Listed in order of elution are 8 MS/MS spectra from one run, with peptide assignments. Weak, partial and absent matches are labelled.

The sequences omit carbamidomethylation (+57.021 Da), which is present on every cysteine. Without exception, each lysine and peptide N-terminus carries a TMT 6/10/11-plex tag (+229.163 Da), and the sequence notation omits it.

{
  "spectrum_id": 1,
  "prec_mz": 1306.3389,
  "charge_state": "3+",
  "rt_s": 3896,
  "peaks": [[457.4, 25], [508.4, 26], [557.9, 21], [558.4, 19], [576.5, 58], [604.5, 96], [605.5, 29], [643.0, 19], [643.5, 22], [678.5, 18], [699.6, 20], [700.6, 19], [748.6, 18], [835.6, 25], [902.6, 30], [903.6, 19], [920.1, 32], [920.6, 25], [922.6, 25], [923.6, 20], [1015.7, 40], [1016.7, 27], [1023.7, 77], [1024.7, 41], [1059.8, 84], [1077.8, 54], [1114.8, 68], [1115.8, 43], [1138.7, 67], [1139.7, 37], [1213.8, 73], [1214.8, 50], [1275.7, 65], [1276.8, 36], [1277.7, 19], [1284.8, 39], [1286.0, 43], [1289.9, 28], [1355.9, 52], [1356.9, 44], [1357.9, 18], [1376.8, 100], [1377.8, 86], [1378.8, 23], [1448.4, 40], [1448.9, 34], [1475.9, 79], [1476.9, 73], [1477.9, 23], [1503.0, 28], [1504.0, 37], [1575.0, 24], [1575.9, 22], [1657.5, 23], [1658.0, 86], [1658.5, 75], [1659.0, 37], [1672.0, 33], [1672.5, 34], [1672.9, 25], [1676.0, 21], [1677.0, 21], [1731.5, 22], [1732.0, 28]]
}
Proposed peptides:
#1 NLFPSNLVVAAFTTSATDYTVVTHN[Deamidated]TSSGN[Deamidated]VTK, 0.95
Interpreted peaks: {"457.4": "b2", "508.4": "b7^2+", "557.9": "b8^2+", "576.5": "y3", "604.5": "b3", "605.5": "b3 isotope", "643.0": "b10^2+", "678.5": "b11^2+", "748.6": "y5", "835.6": "y6", "902.6": "b6", "903.6": "b6 isotope", "920.1": "y15^2+", "922.6": "y7", "1015.7": "b7", "1016.7": "b7 isotope", "1023.7": "y8", "1024.7": "y8 isotope", "1114.8": "b8", "1115.8": "b8 isotope", "1138.7": "y9", "1139.7": "y9 isotope", "1213.8": "b9", "1214.8": "b9 isotope", "1275.7": "y10", "1276.8": "y10 isotope", "1284.8": "b10", "1355.9": "b11", "1356.9": "b11 isotope", "1376.8": "y11", "1377.8": "y11 isotope", "1475.9": "y12", "1476.9": "y12 isotope", "1503.0": "b12", "1575.0": "y13", "1575.9": "y13 isotope", "1657.5": "y30^2+", "1676.0": "y14", "1677.0": "y14 isotope"}

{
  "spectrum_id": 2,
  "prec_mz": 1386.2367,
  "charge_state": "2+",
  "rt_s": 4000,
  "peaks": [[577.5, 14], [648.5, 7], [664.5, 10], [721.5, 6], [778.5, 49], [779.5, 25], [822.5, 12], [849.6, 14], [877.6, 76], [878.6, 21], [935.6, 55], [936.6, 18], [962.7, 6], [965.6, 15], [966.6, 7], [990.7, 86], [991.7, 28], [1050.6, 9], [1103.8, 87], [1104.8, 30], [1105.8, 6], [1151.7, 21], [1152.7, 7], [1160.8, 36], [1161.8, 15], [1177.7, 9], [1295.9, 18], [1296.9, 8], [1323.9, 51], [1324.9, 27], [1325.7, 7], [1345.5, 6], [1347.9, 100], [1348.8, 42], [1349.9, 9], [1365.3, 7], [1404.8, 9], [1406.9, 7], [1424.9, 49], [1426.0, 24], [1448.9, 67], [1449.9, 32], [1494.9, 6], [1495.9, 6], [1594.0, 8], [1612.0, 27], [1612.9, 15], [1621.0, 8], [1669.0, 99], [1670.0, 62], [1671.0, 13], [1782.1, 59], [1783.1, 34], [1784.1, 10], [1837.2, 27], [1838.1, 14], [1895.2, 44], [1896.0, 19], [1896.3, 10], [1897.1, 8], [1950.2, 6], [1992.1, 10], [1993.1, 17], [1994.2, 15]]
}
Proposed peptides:
#1 FSLSNVILGYTPVTN[Deamidated]ITSSIMQR, 0.98
Interpreted peaks: {"577.5": "b3", "664.5": "b4", "721.5": "y6", "778.5": "b5", "779.5": "b5 isotope", "822.5": "y7", "849.6": "a6", "877.6": "b6", "878.6": "b6 isotope", "935.6": "y8", "936.6": "y8 isotope", "962.7": "a7", "990.7": "b7", "991.7": "b7 isotope", "1050.6": "y9", "1103.8": "b8", "1104.8": "b8 isotope", "1151.7": "y10", "1152.7": "y10 isotope", "1160.8": "b9", "1161.8": "b9 isotope", "1295.9": "a10", "1323.9": "b10", "1324.9": "b10 isotope", "1347.9": "y12", "1348.8": "y12 isotope", "1406.9": "b11-18", "1424.9": "b11", "1426.0": "b11 isotope", "1448.9": "y13", "1449.9": "y13 isotope", "1594.0": "y14-18", "1612.0": "y14", "1612.9": "y14 isotope", "1621.0": "b13", "1669.0": "y15", "1670.0": "y15 isotope", "1782.1": "y16", "1783.1": "y16 isotope", "1837.2": "b15", "1838.1": "b15 isotope", "1895.2": "y17", "1896.0": "y17 isotope", "1950.2": "b16", "1994.2": "y18"}

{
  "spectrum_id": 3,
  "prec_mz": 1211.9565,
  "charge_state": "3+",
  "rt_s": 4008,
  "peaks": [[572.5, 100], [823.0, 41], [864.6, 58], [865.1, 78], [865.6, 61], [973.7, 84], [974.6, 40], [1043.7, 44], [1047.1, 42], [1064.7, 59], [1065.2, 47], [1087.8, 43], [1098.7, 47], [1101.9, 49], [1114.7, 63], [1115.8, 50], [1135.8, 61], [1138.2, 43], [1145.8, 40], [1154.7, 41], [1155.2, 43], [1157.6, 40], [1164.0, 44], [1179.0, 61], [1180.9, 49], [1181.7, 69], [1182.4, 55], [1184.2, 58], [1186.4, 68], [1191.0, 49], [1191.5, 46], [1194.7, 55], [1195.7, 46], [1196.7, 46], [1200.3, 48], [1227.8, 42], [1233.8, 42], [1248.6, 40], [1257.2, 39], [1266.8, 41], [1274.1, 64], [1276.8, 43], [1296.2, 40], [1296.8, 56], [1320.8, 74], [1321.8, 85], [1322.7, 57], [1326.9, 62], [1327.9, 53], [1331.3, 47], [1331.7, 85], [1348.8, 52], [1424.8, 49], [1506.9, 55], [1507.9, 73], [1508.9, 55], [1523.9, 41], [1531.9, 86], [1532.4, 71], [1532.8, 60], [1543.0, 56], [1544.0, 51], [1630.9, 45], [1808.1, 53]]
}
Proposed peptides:
#1 WISLNTVALVTDN[Deamidated]AVYHWSMEGESQPVK, 0.55
#2 another sequence or form, 0.45
Interpreted peaks: {"572.5": "y3", "865.1": "b14^2+", "973.7": "y7", "974.6": "y7 isotope", "1043.7": "b7", "1064.7": "b17^2+", "1114.7": "b8", "1115.8": "b8 isotope", "1154.7": "y18^2+", "1157.6": "b18^2+", "1227.8": "b9", "1233.8": "y9", "1266.8": "b20^2+", "1296.2": "y21^2+", "1320.8": "y10", "1326.9": "b10", "1327.9": "b10 isotope", "1331.3": "b21^2+", "1506.9": "y11", "1531.9": "b25^2+", "1543.0": "b12", "1544.0": "b12 isotope"}

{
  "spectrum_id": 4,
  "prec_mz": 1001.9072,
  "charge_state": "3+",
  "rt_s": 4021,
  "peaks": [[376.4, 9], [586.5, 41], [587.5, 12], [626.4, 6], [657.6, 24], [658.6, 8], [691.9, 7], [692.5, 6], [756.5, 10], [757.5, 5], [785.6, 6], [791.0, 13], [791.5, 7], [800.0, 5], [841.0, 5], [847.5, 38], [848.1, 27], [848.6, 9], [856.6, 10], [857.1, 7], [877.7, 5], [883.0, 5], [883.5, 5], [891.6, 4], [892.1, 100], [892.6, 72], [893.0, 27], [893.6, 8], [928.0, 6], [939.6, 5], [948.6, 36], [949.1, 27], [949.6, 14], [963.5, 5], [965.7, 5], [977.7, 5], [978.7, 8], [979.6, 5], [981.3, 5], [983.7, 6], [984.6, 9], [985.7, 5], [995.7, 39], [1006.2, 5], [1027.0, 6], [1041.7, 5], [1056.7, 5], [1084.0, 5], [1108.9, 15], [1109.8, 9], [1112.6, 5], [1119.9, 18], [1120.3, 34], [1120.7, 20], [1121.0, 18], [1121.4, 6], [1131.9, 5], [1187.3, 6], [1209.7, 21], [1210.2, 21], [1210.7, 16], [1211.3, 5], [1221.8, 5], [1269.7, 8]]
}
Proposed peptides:
#1 FQIYSN[Deamidated]QSALESLALIPLQAPLK, 0.60
#2 FQ[Deamidated]IYSNQSALESLALIPLQAPLK, 0.15
#3 FQIYSNQ[Deamidated]SALESLALIPLQAPLK, 0.05
#4 another sequence or form, 0.20
The site of the modification is ambiguous.
Interpreted peaks (best match): {"376.4": "y1", "586.5": "y3", "587.5": "y3 isotope", "657.6": "y4", "658.6": "y4 isotope", "756.5": "b11^2+", "785.6": "y5", "791.0": "b12-18^2+", "800.0": "b12^2+", "847.5": "b13-18^2+", "856.6": "b13^2+", "892.1": "b14^2+", "948.6": "b15^2+", "977.7": "y7-18", "978.7": "y7-17", "979.6": "y7-17 isotope", "983.7": "b6", "995.7": "y7", "1108.9": "y8", "1109.8": "y8 isotope", "1209.7": "b20^2+", "1221.8": "y9", "1269.7": "b9"}

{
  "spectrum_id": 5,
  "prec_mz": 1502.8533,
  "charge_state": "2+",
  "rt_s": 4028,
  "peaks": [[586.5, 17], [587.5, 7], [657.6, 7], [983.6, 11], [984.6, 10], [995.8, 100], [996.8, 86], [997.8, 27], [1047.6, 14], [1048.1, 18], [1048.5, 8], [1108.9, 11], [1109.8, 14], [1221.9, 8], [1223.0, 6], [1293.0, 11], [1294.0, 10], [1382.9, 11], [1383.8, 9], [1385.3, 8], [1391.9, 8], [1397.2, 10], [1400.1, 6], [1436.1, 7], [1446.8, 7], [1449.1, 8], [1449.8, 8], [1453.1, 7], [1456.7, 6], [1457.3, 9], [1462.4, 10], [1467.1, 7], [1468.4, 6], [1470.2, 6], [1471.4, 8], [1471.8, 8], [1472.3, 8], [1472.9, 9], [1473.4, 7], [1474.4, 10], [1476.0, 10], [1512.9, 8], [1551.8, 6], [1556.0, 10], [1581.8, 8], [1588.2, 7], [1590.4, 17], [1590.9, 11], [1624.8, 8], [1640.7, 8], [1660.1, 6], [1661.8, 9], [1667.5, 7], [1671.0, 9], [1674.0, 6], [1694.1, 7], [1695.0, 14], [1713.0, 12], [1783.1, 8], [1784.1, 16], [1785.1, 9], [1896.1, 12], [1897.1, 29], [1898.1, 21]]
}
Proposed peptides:
#1 FQIYSN[Deamidated]Q[Deamidated]SALESLALIPLQAPLK, 0.35
#2 FQ[Deamidated]IYSN[Deamidated]QSALESLALIPLQAPLK, 0.30
#3 FQ[Deamidated]IYSNQ[Deamidated]SALESLALIPLQAPLK, 0.10
#4 FQIYSN[Deamidated]QSALESLALIPLQAPLK via the M+1 peak, 0.05
#5 another sequence or form, 0.20
Interpreted peaks (best match): {"586.5": "y3", "587.5": "y3 isotope", "657.6": "y4", "983.6": "b6", "995.8": "y7", "1108.9": "y8", "1221.9": "y9", "1223.0": "y9 isotope", "1293.0": "y10", "1294.0": "y10 isotope", "1476.0": "y12-17", "1512.9": "b11", "1581.8": "b12-18", "1695.0": "b13-18", "1713.0": "b13", "1784.1": "b14", "1785.1": "b14 isotope", "1897.1": "b15", "1898.1": "b15 isotope"}

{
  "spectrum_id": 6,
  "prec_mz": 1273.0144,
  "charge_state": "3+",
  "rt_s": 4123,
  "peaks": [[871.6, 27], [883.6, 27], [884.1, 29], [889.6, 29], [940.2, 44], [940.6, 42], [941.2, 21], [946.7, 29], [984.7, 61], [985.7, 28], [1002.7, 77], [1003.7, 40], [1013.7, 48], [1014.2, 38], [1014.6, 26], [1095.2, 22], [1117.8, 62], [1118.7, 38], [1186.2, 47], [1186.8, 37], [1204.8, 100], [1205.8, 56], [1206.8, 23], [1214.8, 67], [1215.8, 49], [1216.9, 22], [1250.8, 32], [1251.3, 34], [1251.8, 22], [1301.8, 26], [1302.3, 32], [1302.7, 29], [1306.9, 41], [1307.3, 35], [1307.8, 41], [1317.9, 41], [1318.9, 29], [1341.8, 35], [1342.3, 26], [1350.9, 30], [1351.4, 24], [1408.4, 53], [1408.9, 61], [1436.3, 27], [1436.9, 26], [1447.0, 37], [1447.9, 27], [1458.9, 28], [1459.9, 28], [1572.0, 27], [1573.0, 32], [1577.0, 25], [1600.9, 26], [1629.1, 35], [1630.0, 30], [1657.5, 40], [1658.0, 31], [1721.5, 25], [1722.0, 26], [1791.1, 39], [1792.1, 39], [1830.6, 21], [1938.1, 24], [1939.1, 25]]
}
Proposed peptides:
#1 LTGLTSSIPDMILGHLFSQ[Deamidated]EELSGNSELIQK, 0.60
#2 LTGLTSSIPDMILGHLFSQEELSGN[Deamidated]SELIQK, 0.25
#3 another sequence or form, 0.15
The site of the modification is ambiguous.
Interpreted peaks (best match): {"871.6": "b7-18", "883.6": "b15^2+", "889.6": "b7", "940.2": "b16^2+", "946.7": "y6", "984.7": "b8-18", "985.7": "b8-18 isotope", "1002.7": "b8", "1003.7": "b8 isotope", "1013.7": "b17^2+", "1095.2": "y17^2+", "1117.8": "y8", "1118.7": "y8 isotope", "1186.2": "b20^2+", "1204.8": "y9", "1205.8": "y9 isotope", "1214.8": "b10", "1215.8": "b10 isotope", "1250.8": "b21^2+", "1302.3": "y21^2+", "1307.3": "b22^2+", "1317.9": "y10", "1318.9": "y10 isotope", "1350.9": "b23^2+", "1408.4": "y23^2+", "1436.3": "b25^2+", "1447.0": "y11", "1447.9": "y11 isotope", "1458.9": "b12", "1459.9": "b12 isotope", "1572.0": "b13", "1573.0": "b13 isotope", "1600.9": "b28^2+", "1629.1": "b14", "1630.0": "b14 isotope", "1657.5": "b29^2+", "1721.5": "b30^2+", "1792.1": "y14"}

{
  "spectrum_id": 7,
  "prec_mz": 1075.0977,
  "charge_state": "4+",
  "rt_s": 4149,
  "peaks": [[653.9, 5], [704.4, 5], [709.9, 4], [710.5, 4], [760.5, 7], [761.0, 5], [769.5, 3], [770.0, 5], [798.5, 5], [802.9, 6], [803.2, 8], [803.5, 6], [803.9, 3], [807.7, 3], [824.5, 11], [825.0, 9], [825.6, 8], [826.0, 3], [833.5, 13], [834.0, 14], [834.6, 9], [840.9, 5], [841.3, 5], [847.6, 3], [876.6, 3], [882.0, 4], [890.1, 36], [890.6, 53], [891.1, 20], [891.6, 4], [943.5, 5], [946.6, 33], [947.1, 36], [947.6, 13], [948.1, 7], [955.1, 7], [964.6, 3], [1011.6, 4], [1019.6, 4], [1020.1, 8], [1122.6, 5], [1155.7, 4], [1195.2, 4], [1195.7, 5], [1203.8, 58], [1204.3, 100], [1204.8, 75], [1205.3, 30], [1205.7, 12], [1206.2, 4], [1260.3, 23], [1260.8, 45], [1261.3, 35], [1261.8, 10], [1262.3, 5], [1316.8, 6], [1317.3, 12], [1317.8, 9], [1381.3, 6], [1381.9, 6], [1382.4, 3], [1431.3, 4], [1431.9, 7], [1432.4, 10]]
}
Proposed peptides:
#1 LHIVDLSN[Deamidated]NSLTQILPGTLIN[Deamidated]LTNLTHLYLHNNK, 0.30
#2 LHIVDLSNN[Deamidated]SLTQILPGTLIN[Deamidated]LTNLTHLYLHNNK, 0.10
#3 LHIVDLSN[Deamidated]NSLTQILPGTLINLTN[Deamidated]LTHLYLHNNK, 0.10
#4 LHIVDLSN[Deamidated]NSLTQILPGTLINLTNLTHLYLHNN[Deamidated]K, 0.10
#5 another sequence or form, 0.40
The site of the modification is ambiguous.
Interpreted peaks (best match): {"803.2": "y19^3+", "807.7": "b5", "833.5": "b13^2+", "890.1": "b14^2+", "946.6": "b15^2+", "1122.6": "b8", "1203.8": "y19^2+", "1260.3": "y20^2+", "1316.8": "y21^2+", "1431.3": "y23^2+"}

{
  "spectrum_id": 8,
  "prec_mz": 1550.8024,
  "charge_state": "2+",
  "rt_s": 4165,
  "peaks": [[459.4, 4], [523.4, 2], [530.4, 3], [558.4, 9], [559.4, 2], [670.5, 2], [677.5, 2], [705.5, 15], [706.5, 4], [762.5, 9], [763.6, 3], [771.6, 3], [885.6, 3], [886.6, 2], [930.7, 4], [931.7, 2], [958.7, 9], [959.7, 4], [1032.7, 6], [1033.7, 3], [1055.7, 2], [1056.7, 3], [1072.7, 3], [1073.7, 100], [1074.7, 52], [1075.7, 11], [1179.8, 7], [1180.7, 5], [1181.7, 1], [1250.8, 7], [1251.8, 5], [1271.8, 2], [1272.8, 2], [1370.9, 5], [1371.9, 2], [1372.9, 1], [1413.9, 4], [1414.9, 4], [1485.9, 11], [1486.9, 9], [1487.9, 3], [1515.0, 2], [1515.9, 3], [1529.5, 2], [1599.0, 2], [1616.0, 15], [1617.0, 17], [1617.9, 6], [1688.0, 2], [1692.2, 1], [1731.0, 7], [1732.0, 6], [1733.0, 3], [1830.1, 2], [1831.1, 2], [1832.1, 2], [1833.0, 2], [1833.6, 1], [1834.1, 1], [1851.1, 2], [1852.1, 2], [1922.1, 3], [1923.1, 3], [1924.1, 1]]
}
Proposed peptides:
#1 TQVFGPVDPTVN[Deamidated]TTYAFFNTFFK, 0.98
Interpreted peaks: {"459.4": "b2", "523.4": "y2", "530.4": "a3", "558.4": "b3", "559.4": "b3 isotope", "670.5": "y3", "677.5": "a4", "705.5": "b4", "706.5": "b4 isotope", "762.5": "b5", "763.6": "b5 isotope", "771.6": "y4", "885.6": "y5", "886.6": "y5 isotope", "930.7": "a7", "958.7": "b7", "959.7": "b7 isotope", "1032.7": "y6", "1033.7": "y6 isotope", "1055.7": "b8-18", "1056.7": "b8-17", "1073.7": "b8", "1074.7": "b8 isotope", "1179.8": "y7", "1180.7": "y7 isotope", "1250.8": "y8", "1251.8": "y8 isotope", "1271.8": "b10", "1272.8": "b10 isotope", "1370.9": "b11", "1371.9": "b11 isotope", "1413.9": "y9", "1414.9": "y9 isotope", "1485.9": "b12", "1486.9": "b12 isotope", "1515.0": "y10", "1599.0": "y11-17", "1616.0": "y11", "1617.0": "y11 isotope", "1688.0": "b14", "1731.0": "y12", "1732.0": "y12 isotope", "1830.1": "y13", "1831.1": "y13 isotope", "1851.1": "b15", "1852.1": "b15 isotope", "1922.1": "b16", "1923.1": "b16 isotope"}

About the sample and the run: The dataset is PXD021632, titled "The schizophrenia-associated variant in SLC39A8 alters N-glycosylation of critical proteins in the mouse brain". Sampled organism(s): Mus musculus. The study asks whether the schizophrenia-associated A391T variant of the manganese transporter SLC39A8 changes protein N-glycosylation in the brain, using homozygous knock-in mice compared with wild type. Cortex N-glycopeptides from several mice were enriched, TMT-labelled, pooled and fractionated by high-pH reversed phase. These runs are fractions of one multiplexed pool. Recorded for this sample: material: cerebral cortex; time: adult; extract: N-glycopeptides (HILIC and multi-lectin enrichment, PNGase F deglycosylated); fraction: 15. Enzyme: trypsin. Precursors were fragmented using CID; instrument: Orbitrap Fusion Lumos. Fragments were measured at unit resolution, so match them within 0.5 m/z.